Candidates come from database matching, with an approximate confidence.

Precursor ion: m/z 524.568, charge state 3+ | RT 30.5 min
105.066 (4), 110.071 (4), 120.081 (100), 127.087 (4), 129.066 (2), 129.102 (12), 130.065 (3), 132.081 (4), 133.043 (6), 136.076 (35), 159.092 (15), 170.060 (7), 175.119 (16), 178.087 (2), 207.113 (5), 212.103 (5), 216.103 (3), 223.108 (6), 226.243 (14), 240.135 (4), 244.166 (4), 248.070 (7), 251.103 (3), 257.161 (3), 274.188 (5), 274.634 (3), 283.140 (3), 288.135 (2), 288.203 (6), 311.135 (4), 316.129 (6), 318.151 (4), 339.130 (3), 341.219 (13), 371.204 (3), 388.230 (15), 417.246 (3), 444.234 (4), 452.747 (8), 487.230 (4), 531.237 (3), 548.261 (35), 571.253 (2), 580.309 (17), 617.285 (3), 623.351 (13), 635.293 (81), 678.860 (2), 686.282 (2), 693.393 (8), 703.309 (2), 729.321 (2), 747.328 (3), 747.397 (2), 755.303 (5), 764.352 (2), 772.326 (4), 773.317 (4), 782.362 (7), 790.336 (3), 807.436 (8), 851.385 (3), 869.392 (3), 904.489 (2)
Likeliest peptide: WEK[+43.0058]TDSFSC[+57.0215]NVR (very likely)
Formula: C66H98N20O23S
Calculated monoisotopic mass: 1570.6834 Da
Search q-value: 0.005
Peak annotations:
120.081  F immonium
635.293  y5
548.261  y4
175.119  y1
388.230  y3
159.092  W immonium
782.362  y6
248.070  SC[+57.0215] internal
316.129  b2
133.043  C(cam) immonium
274.188  y2
318.151  y5++
773.317  b6-NH3
487.230  b3
772.326  b6-H2O
274.634  y4++
531.237  y4-NH3
790.336  b6
617.285  y5-H2O
371.204  y3-NH3
869.392  y7
851.385  y7-H2O
257.161  y2-NH3
764.352  y6-H2O
288.135  a2
571.253  b4-NH3
703.309  b5
686.282  b5-NH3

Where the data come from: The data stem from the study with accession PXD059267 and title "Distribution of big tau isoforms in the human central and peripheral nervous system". Sample organism: Homo sapiens. Recorded for this sample: material: spinal cord. The digesting enzyme was trypsin. Tandem mass spectra were obtained on Orbitrap Exploris 480 by means of HCD fragmentation.